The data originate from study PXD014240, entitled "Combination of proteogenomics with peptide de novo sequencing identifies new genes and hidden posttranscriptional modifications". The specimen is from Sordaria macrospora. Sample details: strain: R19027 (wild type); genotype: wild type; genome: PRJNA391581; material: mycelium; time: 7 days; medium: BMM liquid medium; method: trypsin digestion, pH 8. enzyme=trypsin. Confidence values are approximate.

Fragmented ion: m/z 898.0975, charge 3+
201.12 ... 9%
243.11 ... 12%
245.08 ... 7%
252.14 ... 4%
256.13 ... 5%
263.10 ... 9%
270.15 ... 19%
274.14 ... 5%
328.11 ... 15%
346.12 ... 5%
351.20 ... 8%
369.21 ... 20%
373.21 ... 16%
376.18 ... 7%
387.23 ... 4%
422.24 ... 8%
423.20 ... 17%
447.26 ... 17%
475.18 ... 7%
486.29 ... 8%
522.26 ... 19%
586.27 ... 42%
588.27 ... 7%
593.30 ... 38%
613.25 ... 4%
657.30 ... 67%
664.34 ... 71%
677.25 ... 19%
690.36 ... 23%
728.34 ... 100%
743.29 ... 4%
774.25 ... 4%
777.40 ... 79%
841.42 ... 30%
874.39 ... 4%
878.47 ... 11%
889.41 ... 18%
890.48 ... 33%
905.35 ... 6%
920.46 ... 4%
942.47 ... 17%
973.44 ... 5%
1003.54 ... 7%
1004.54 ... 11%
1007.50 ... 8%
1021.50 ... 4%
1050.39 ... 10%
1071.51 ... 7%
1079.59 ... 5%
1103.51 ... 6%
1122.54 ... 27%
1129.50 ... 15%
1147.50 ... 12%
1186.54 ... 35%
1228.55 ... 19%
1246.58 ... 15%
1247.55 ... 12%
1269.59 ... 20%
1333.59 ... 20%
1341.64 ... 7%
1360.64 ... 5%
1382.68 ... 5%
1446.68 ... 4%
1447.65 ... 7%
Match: ISSVVGTEDDSGVLFDETIAAYTM(ox)R, high, 99%
PTMs: oxidation on M24; Formula: C115H182N28O44S; Precursor error: +4.5 ppm; Cleavages seen: 14 of 24; Protein match: RAD50-interacting protein 1 (SMACR_03709, A0A8S9A0Y9); Precursor neutral mass: 2691.271 Da; Residues the ladder does not order: I1-S2, S3-V4, G6-G12, T23-R25
Annotation:
b2: 201.12
internal ED: 245.08
internal SSV-H2O: 256.13
internal FD: 263.10
b3-H2O: 270.15
internal SSV: 274.14
internal TED-H2O: 328.11
internal TED: 346.12
b4-H2O: 369.21
internal SSVV: 373.21
internal LFD: 376.18
b4: 387.23
y3: 423.20
b5: 486.29
y4-CH4SO: 522.26
y4: 586.27
y5-CH4SO: 593.30
y5: 657.30
y6-CH4SO: 664.34
y6: 728.34
y7: 841.42
y8-CH4SO: 878.47
y8: 942.47
y9: 1071.51
y10-CH4SO: 1122.54
b12-H2O: 1129.50
b12: 1147.50
y10: 1186.54
b13-H2O: 1228.55
b13: 1246.58
y11: 1333.59
b14-H2O: 1341.64
y12: 1446.68